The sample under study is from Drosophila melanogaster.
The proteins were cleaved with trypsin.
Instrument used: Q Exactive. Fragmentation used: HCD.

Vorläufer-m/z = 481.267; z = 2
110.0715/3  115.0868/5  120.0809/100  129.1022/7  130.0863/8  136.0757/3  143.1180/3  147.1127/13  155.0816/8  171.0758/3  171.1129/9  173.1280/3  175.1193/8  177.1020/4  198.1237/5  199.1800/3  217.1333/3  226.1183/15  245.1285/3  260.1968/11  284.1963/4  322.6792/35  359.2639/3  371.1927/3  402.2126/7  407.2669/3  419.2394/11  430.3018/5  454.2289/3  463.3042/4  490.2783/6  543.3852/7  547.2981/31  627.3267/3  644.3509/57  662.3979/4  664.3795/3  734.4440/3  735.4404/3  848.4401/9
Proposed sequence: LGFPGAPFR (very strong)
Modified residues: none; Elemental formula: C47H68N12O10; Monoisotopic mass: 960.5181 Da; Bond coverage: 7 of 8; Protein match: FACT complex subunit spt16 (dre4, Q8IRG6); Protein positions: 810-818; Organism: Drosophila melanogaster; Neutral mass: 960.519 Da
Fragment ions: 120.0809 Imm-F | 644.3509 y6+ | 322.6792 y6++ | 547.2981 y5+ | 226.1183 int(PGA) | 419.2394 y3+ | 848.4401 y8+ | 171.1129 b2+ | 175.1193 y1+ | 155.0816 int(PG) | 402.2126 y3-NH3+ | 490.2783 y4+ | 627.3267 y6-NH3+ | 143.1180 a2+ | 245.1285 int(FP) | 217.1333 int(FP-CO)